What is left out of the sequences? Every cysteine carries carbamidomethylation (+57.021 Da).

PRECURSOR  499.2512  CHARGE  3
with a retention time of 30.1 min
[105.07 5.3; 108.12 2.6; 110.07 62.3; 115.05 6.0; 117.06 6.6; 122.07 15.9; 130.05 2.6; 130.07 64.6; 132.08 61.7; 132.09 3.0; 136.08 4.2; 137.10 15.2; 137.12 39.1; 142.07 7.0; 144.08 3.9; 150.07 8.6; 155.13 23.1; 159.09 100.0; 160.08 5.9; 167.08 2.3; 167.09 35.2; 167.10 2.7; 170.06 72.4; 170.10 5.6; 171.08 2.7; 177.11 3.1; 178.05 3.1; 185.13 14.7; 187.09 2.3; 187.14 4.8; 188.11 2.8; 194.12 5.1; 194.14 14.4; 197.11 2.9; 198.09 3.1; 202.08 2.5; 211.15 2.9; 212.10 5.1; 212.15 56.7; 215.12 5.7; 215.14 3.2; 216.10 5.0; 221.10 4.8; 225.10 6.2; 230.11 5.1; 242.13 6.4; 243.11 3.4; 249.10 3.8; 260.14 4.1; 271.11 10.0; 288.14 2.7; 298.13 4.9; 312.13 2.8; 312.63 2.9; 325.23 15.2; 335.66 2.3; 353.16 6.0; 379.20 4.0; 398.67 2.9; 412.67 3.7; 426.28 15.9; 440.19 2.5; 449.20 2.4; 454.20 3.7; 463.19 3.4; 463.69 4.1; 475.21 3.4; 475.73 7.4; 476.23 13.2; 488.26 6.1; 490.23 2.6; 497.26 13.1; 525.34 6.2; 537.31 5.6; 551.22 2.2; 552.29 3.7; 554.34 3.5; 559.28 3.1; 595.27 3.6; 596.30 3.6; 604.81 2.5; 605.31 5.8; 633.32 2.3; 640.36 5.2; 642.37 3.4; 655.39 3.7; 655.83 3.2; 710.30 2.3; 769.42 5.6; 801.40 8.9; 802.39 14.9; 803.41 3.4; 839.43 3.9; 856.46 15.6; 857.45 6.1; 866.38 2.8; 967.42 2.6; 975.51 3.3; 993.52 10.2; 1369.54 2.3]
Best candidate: WTSQHSNTQTLGK(+8) (prob. 0.99)
Calculated monoisotopic mass: 1494.7307 Da; Precursor error: +0.7 ppm; Explained intensity: 43%; Bond coverage: 10 of 12; From protein: La-related protein 1 (LARP1, Q6PKG0); Protein positions: 1084-1096; Species: Homo sapiens; Neutral mass: 1494.732 Da
What each peak is: 155.13 (y1+), 212.15 (y2+), 325.23 (y3+), 426.28 (y4+), 554.34 (y5+), 655.39 (y6+), 769.42 (y7+), 856.46 (y8+), 993.52 (y9+), 497.26 (y9++), 604.81 (y11++), 288.14 (b2+), 137.12 (y1-H2O+), 194.14 (y2-H2O+), 537.31 (y5-NH3+), 975.51 (y9-H2O+), 488.26 (y9-H2O++), 552.29 (y10-H2O++), 596.30 (y11-NH3++), 312.13 (b5-NH3++), 710.30 (b6-NH3+), 412.67 (b7-NH3++), 463.19 (b8-NH3++), 260.14 (a2+), 353.16 (SQH internal), 440.19 (SQHS internal), 110.07 (immonium H), 159.09 (immonium W)

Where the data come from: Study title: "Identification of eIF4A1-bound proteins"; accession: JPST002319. Species sampled: Homo sapiens. Sample conditions: strain: HEK293; material: cells; extract: streptavidin pulldown; silac mix: light naive cells vs heavy SBP-tagged eIF4A1-expressing cells. Proteins were cut into peptides with trypsin. Instrument = Q Exactive.